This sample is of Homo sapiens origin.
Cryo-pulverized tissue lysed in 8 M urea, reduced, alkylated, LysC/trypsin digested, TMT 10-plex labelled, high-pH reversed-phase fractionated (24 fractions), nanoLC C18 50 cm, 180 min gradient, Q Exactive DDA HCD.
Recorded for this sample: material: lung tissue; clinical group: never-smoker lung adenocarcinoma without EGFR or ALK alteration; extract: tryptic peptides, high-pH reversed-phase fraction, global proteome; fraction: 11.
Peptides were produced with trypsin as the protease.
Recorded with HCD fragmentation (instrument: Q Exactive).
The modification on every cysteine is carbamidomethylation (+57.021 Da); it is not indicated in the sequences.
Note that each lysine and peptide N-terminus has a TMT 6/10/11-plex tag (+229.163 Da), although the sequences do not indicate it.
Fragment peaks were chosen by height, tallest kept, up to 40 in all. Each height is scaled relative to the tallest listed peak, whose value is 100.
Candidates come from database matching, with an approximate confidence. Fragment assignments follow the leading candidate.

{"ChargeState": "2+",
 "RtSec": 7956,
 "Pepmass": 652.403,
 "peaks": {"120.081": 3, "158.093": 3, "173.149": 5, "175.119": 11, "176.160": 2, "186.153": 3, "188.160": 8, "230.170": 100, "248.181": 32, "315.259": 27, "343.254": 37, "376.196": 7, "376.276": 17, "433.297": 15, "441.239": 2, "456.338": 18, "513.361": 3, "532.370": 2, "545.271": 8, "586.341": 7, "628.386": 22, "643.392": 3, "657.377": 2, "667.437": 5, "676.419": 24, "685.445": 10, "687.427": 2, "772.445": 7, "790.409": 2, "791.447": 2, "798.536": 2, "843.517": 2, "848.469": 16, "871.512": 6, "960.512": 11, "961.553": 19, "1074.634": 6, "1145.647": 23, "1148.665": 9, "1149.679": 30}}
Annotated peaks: {"230.170": "whole tag", "315.259": "a1", "343.254": "b1", "376.276": "y1", "433.297": "y2", "456.338": "b2", "513.361": "b3", "532.370": "y3", "628.386": "b4", "643.392": "prec-H2O++", "676.419": "y5", "772.445": "b6", "791.447": "y6", "843.517": "a7", "848.469": "y7", "871.512": "b7", "961.553": "y8"}
Call: LIGDSGVGK
P(correct): 45%
Also possible: ILGDSGVGK (45%); IIGDSGVGK (10%)